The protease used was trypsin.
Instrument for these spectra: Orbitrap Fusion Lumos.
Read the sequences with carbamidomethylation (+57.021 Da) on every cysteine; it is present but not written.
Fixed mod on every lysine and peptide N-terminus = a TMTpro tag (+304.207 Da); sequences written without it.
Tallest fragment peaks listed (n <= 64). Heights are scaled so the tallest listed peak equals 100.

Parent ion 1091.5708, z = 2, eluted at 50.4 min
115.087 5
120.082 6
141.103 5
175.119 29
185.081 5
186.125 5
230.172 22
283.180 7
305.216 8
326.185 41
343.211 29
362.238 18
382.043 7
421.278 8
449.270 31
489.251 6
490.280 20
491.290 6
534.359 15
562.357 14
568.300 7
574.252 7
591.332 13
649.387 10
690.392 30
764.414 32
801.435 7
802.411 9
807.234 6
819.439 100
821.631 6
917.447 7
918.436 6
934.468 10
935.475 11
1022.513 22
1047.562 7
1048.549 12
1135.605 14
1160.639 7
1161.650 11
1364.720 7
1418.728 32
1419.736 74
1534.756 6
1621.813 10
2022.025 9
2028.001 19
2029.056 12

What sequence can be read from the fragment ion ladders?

The precursor, m/z 1091.5708 with charge state 2+, has neutral mass 2181.127 Da.

y ions read from the C-terminal end; the starting point is water plus a proton (19.018):
y1 175.119: +156.101 = R
y3 343.211: +168.092 = possibly A + P (order not shown)
y4 490.280: +147.069 = F
y5 591.332: +101.052 = T
y6 690.392: +99.060 = V
y7 819.439: +129.047 = E
y8 934.468: +115.029 = D
y9 1047.562: +113.094 = L/I
y10 1160.639: +113.077 = L/I
y 1418.728: +258.089 = a mass that would fit E + E
From the final y ion to the full peptide (MH+): 763.41 = residues not identified by this step

b series, read from the N-terminus, starting from a proton (1.007):
b1 362.238: +361.231 = G with the terminal +304.21
b2 449.270: +87.032 = S
b3 562.357: +113.087 = L/I
b4 649.387: +87.030 = S
b5 764.414: +115.027 = D
b 1022.513: +258.099 = a mass that would fit E + E
b 1135.605: +113.092 = L/I

Combined: GSLSD{258.099}LLDEVTF{168.092}R. These steps give only the mass of each gap. Leu and Ile weigh the same, so both are written L.

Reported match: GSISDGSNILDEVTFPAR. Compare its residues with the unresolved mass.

258.099 Da is GSN, whose residues add up to 258.096.
168.092 Da is PA, whose residues add up to 168.090.
The whole peptide comes to 2181.124 Da, against 2181.127 measured.

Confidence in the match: almost certain
Peak identities: 120.082: imm(F); 175.119: y1; 305.216: cleaved tag; 326.185: y3-NH3; 343.211: y3; 362.238: b1; 421.278: a2; 449.270: b2; 490.280: y4; 534.359: a3; 562.357: b3; 591.332: y5; 649.387: b4; 690.392: y6; 764.414: b5; 801.435: y7-H2O; 802.411: y7-NH3; 819.439: y7; 917.447: y8-NH3; 934.468: y8; 935.475: y8 iso1; 1022.513: b8; 1047.562: y9; 1135.605: b9; 1160.639: y10; 1418.728: y13